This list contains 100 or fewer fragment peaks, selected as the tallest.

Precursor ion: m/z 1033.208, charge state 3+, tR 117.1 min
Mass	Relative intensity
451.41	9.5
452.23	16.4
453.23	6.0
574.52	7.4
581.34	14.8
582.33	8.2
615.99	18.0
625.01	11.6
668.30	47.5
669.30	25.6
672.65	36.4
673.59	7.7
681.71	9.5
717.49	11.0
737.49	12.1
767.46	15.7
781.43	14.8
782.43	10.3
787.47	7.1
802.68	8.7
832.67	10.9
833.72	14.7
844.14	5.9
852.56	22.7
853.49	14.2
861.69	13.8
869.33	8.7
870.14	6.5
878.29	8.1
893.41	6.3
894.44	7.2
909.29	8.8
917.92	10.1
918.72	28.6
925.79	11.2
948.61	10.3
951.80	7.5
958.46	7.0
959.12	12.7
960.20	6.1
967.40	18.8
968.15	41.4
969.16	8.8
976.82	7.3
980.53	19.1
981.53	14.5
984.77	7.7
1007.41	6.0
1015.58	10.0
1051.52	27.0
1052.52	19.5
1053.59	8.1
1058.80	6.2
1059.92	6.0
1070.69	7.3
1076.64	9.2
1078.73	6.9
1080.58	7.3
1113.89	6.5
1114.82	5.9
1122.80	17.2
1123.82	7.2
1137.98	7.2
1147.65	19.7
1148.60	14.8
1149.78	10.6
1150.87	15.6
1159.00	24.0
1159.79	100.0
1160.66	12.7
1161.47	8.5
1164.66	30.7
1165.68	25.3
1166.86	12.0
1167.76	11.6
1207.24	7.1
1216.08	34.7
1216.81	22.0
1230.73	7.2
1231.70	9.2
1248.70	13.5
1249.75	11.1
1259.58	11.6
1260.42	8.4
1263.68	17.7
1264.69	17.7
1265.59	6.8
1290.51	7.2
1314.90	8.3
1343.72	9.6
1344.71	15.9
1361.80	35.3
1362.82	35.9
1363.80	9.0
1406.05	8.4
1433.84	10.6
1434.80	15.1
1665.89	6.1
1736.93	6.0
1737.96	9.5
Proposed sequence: [+304.2071]-LSIVDDEATLN[+0.9840]GMGLVIAQALSEYNR
Confidence: 90%
Other possibilities: none found
Mods: a TMTpro tag on the N-terminus and deamidation on N11
Formula: C128[13C]7H222N32[15N]2O46S
Monoisotopic mass: 3096.5974 Da
Intensity explained: 42%
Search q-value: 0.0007
From protein: Armadillo-like helical domain-containing protein 3 (ARMH3, Q5T2E6)
Organism: Homo sapiens
Neutral mass: 3096.602 Da
Stretches of unproven order: L1-E7, N11-M13, Q19-A20, Y24-R26
Fragment ions:
452.23	y3
453.23	y3 M+1
581.34	y4
668.30	y5
669.30	y5 M+1
717.49	b4 or y13^2
781.43	y6
852.56	y7 or b14-18^2
861.69	b14^2
917.92	b15^2
925.79	y17^2
958.46	b16-18^2
980.53	y8
981.53	y8 M+1
1051.52	y9
1052.52	y9 M+1
1076.64	b7
1147.65	b8
1148.60	b8 M+1
1164.66	y10
1165.68	y10 M+1
1216.08	b21^2
1230.73	b9-18
1231.70	y23-18^2 or b9-17
1248.70	b9
1249.75	b9 M+1
1263.68	y11
1264.69	y11 M+1
1314.90	b23-18^2
1343.72	b10-18
1361.80	b10
1362.82	b10 M+1
1433.84	y13
1736.93	y16

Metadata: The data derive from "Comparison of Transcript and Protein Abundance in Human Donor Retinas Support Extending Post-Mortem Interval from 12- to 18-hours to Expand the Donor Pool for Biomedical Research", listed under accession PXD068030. The sample originates from Homo sapiens. Experimental condition: material: retina (macular punch inferior to fovea); mixed in multiplex: post-mortem interval 12 h and 18 h, 7 donors; fraction: high pH fraction 29% acetonitrile. The proteins had been digested by trypsin. Measured on Orbitrap Eclipse (CID). Expect fragment mass errors of up to 0.5 m/z.